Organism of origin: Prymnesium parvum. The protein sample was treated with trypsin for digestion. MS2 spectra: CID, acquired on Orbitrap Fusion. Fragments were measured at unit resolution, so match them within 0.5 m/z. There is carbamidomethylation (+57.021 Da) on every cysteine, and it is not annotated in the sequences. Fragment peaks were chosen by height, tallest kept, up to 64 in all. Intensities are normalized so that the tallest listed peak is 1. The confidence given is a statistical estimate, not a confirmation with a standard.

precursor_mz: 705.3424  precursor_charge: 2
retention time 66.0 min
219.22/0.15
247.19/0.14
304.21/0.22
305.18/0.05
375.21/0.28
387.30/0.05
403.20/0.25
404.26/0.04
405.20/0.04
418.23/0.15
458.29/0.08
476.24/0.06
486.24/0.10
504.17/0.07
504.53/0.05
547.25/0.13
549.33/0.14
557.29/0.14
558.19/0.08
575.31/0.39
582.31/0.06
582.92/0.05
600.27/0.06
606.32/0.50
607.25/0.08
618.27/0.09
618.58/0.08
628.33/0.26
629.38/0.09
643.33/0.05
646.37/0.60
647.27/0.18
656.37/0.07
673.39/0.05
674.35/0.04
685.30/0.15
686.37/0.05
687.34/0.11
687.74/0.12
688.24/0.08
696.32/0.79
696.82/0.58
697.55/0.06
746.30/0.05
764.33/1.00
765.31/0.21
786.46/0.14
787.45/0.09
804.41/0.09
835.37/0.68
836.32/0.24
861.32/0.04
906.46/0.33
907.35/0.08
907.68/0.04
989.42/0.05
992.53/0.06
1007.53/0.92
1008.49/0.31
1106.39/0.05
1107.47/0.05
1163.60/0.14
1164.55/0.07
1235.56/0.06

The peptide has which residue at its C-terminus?
Arginine, symbol R.

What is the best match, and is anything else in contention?
VFGVTAAGTGMNER - 99%

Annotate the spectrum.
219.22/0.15 [a2]
247.19/0.14 [b2]
304.21/0.22 [y2 or b3]
305.18/0.05 [unassigned]
375.21/0.28 [a4]
387.30/0.05 [unassigned]
403.20/0.25 [b4]
404.26/0.04 [b4+i]
405.20/0.04 [unassigned]
418.23/0.15 [y3]
458.29/0.08 [unassigned]
476.24/0.06 [a5]
486.24/0.10 [b5-H2O]
504.17/0.07 [unassigned]
504.53/0.05 [unassigned]
547.25/0.13 [unassigned]
549.33/0.14 [y4]
557.29/0.14 [b6-H2O]
558.19/0.08 [unassigned]
575.31/0.39 [b6]
582.31/0.06 [y12²⁺]
582.92/0.05 [unassigned]
600.27/0.06 [unassigned]
606.32/0.50 [y5]
607.25/0.08 [y5+i]
618.27/0.09 [unassigned]
618.58/0.08 [unassigned]
628.33/0.26 [b7-H2O]
629.38/0.09 [b7-H2O+i]
643.33/0.05 [unassigned]
646.37/0.60 [b7]
647.27/0.18 [b7+i]
656.37/0.07 [unassigned]
673.39/0.05 [unassigned]
674.35/0.04 [unassigned]
685.30/0.15 [unassigned]
686.37/0.05 [unassigned]
687.34/0.11 [unassigned]
687.74/0.12 [unassigned]
688.24/0.08 [unassigned]
696.32/0.79 [parent-H2O²⁺]
696.82/0.58 [unassigned]
697.55/0.06 [unassigned]
746.30/0.05 [y7-H2O]
764.33/1.00 [y7]
765.31/0.21 [y7+i]
786.46/0.14 [b9-H2O]
787.45/0.09 [b9-H2O+i]
804.41/0.09 [b9]
835.37/0.68 [y8]
836.32/0.24 [y8+i]
861.32/0.04 [unassigned]
906.46/0.33 [y9]
907.35/0.08 [y9+i]
907.68/0.04 [unassigned]
989.42/0.05 [y10-H2O]
992.53/0.06 [b11]
1007.53/0.92 [y10]
1008.49/0.31 [y10+i]
1106.39/0.05 [unassigned]
1107.47/0.05 [unassigned]
1163.60/0.14 [y12]
1164.55/0.07 [y12+i]
1235.56/0.06 [b13]